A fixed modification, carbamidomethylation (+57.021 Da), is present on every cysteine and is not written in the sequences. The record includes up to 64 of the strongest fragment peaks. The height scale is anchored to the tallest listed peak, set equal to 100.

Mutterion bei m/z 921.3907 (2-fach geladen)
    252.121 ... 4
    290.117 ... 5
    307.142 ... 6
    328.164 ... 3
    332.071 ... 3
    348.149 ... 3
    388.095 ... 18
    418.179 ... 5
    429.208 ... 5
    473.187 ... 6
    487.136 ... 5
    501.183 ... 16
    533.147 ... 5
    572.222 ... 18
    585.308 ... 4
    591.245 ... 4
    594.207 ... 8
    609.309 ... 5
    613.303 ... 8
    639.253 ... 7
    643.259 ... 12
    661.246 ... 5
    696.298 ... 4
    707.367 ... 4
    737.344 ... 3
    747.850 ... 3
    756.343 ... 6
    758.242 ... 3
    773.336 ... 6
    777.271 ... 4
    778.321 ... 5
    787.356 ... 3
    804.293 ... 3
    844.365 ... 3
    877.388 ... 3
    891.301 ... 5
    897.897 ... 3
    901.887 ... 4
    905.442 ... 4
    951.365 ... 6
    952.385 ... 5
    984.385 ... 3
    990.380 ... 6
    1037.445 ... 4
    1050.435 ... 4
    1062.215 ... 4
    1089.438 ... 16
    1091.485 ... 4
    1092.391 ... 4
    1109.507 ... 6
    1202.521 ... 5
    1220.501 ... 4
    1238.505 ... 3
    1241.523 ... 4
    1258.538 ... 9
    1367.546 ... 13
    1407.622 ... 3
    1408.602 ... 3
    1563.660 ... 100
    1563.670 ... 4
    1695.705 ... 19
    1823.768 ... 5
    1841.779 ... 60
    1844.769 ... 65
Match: FMPVEGMVFCSVECK and a sodium ion in place of a proton (+21.982 Da), position not fixed by the fragments [fairly confident, 90%]
Species: Homo sapiens
Fragment annotation:
m/z 307.142: y(2)
m/z 804.293: y(6)
m/z 951.365: y(7)
m/z 1050.435: y(8)
m/z 591.245: y(9)^2
m/z 1238.505: y(10)
m/z 1367.546: y(11)
m/z 1563.660: y(13)
m/z 290.117: y(2)-NH3
m/z 1220.501: y(10)-H2O
m/z 773.336: y(13)-H2O^2
m/z 1841.779: precursor
m/z 613.303: int(PVEGMV)

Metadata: The analysed material came from Homo sapiens. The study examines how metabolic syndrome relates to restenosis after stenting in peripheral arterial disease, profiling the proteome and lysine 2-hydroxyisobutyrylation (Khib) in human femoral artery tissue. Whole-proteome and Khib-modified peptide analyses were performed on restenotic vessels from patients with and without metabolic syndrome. The protease used was trypsin. The peptides were measured on timsTOF Pro. The peak lists were processed by MaxQuant, which moves fragments of known charge to their 1+ m/z.